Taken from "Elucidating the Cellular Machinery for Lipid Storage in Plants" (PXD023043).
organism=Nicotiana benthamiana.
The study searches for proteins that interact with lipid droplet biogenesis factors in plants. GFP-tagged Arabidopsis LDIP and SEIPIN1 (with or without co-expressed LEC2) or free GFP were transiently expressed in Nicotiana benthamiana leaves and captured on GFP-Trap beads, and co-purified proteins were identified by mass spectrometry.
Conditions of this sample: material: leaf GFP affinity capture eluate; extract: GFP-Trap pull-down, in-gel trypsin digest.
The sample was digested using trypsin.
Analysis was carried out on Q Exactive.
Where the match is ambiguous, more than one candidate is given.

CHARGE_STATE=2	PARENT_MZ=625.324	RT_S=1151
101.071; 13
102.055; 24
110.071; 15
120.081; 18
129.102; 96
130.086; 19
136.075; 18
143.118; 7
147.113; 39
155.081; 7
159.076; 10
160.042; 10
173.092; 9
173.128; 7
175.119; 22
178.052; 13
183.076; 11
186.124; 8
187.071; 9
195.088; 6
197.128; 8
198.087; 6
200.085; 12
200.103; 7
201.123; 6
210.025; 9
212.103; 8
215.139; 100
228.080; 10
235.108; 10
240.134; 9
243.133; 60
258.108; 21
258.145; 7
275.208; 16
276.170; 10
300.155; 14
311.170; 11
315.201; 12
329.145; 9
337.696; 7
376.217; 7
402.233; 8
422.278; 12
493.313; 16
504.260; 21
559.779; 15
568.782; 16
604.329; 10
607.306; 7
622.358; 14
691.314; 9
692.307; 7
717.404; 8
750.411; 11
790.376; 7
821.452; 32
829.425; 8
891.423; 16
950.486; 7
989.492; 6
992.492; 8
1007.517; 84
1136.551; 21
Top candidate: LEGEAQEAFKK
P(correct): 99%
Elemental formula: C55H88N14O19
Calculated mass: 1248.6350 Da
Bond coverage: 10 of 10
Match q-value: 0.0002
Identified fragments:
101.071  Imm-Q
102.055  Imm-E
120.081  Imm-F
129.102  y1-H2O
130.086  y1-NH3
147.113  y1
159.076  internal EG-CO
187.071  internal EG
200.103  internal AQ
215.139  a2
243.133  b2
258.108  internal QE
275.208  y2
276.170  internal FK
300.155  b3
329.145  internal EAQ
422.278  y3
493.313  y4
504.260  y9²⁺
559.779  y10-H2O²⁺
568.782  y10²⁺
622.358  y5
750.411  y6
821.452  y7
950.486  y8
1007.517  y9
1136.551  y10